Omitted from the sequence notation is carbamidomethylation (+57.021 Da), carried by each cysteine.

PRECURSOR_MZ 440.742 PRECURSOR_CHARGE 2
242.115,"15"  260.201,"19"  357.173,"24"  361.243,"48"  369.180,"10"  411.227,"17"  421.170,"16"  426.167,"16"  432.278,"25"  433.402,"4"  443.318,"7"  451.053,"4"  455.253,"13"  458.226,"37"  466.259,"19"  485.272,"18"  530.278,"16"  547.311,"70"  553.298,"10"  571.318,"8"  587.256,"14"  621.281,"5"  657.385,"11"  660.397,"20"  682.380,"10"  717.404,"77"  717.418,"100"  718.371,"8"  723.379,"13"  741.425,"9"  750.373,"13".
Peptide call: YGIDATIK [almost certain]
Modified residues: none
Formula: C40H65N9O13
Calculated monoisotopic mass: 879.4702 Da
Share of listed intensity explained: 45%
Backbone bonds with an ion: 6 of 7
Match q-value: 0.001
Peptide ends: one end was not made by the enzyme
Residues the ladder does not order: I7-K8
Fragment ions:
* 260.201 = y2
* 361.243 = y3
* 432.278 = y4
* 530.278 = y5-NH3
* 547.311 = y5
* 621.281 = b6
* 660.397 = y6
* 717.418 = y7

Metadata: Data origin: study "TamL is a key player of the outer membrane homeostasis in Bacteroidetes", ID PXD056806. The sample was taken from Flavobacterium johnsoniae. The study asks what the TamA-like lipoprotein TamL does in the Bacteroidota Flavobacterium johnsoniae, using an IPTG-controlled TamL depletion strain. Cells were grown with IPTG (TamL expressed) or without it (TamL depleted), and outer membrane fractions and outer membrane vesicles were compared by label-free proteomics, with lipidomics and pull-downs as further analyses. The sample: medium: CYE medium. Proteolysis: trypsin. Measurements were performed with timsTOF Pro as the instrument.